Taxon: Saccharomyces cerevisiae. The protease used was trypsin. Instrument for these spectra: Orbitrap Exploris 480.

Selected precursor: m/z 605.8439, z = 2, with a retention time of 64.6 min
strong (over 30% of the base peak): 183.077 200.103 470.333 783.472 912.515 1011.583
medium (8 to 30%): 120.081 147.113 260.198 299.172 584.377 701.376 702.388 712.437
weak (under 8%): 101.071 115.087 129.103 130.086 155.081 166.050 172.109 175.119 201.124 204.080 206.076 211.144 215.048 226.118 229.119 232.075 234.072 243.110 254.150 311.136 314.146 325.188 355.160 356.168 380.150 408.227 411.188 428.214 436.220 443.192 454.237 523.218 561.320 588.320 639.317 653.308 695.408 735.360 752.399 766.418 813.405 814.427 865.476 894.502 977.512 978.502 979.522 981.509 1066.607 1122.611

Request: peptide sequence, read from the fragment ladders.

A neutral mass of 1209.673 Da follows from the precursor at m/z 605.8439 with charge 2+.

y series, C-terminal residue first, counted from water plus a proton (19.018):
y1 147.113: +128.095 = K
y2 260.198: +113.085 = L/I
y4 470.333: +210.135 = a gap consistent with L/I + P
y5 584.377: +114.044 = N
y6 712.437: +128.060 = Q
y7 783.472: +71.035 = A
y8 912.515: +129.043 = E
y9 1011.583: +99.068 = V
The last y ion falls 199.10 short of MH+, which corresponds to a gap consistent with A + Q

b-ion series, N-terminus onward, starting at 1.007 (a proton):
b2 200.103: +199.096 = a gap consistent with A + Q
b3 299.172: +99.069 = V
b4 428.214: +129.042 = E

These steps get as far as <gap 199.096>VEAQN<gap 210.135>LK, leaving the gaps open. Each L may be isoleucine.

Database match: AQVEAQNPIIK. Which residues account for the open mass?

199.096 = AQ (calculated 199.096)
210.135 = PI (calculated 210.137)
The peptide's calculated mass is 1209.672 Da.

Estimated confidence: 0.99
Identified fragments:
147.11	y1 +K
260.20	y2 +I
470.33	y4 +PI
584.38	y5 +N
712.44	y6 +Q
783.47	y7 +A
912.52	y8 +E
1011.58	y9 +V
200.10	b2 +AQ
299.17	b3 +V
428.21	b4 +E
129.10	y1-H2O
130.09	y1-NH3
695.41	y6-NH3
894.50	y8-H2O
1122.61	y10-NH3
561.32	y10-H2O++
183.08	b2-NH3
411.19	b4-NH3
172.11	a2
201.12	internal VE-CO
211.14	internal PI
229.12	internal VE
243.11	internal QN
314.15	internal AQN
325.19	internal NPI
443.19	internal EAQN
101.07	immonium Q